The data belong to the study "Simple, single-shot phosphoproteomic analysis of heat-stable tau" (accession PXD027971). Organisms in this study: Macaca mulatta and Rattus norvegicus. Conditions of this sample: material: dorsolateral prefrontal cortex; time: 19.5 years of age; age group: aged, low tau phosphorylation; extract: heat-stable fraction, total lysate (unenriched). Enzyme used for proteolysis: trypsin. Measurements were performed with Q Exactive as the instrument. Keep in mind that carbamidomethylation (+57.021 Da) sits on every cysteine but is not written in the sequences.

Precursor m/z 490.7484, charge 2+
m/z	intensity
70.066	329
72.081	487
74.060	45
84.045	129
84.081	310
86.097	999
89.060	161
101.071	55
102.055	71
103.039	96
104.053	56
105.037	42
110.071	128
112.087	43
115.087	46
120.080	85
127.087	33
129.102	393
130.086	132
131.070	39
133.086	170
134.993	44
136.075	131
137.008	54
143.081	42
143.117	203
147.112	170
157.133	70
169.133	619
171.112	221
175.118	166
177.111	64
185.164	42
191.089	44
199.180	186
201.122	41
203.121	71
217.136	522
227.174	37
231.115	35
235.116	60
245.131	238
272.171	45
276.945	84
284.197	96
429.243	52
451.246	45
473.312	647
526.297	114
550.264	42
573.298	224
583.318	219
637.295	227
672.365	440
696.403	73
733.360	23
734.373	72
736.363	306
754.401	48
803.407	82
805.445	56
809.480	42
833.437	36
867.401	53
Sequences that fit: {"LMVSM[Oxidation]LDR": "confident, 99%"}
Mods: oxidation on M5 | Chemical formula: C40H73N11O13S2 | Calculated monoisotopic mass: 979.4831 Da | Cleavages seen: 5 of 7
Ion assignments: {"175.118": "y1", "550.264": "y4", "637.295": "y5", "736.363": "y6", "867.401": "y7", "245.131": "b2", "573.298": "y5-CH4SO", "672.365": "y6-CH4SO", "803.407": "y7-CH4SO", "217.136": "a2", "72.081": "Imm-V", "86.097": "Imm-L/I", "104.053": "Imm-M", "112.087": "Imm-R-NH3"}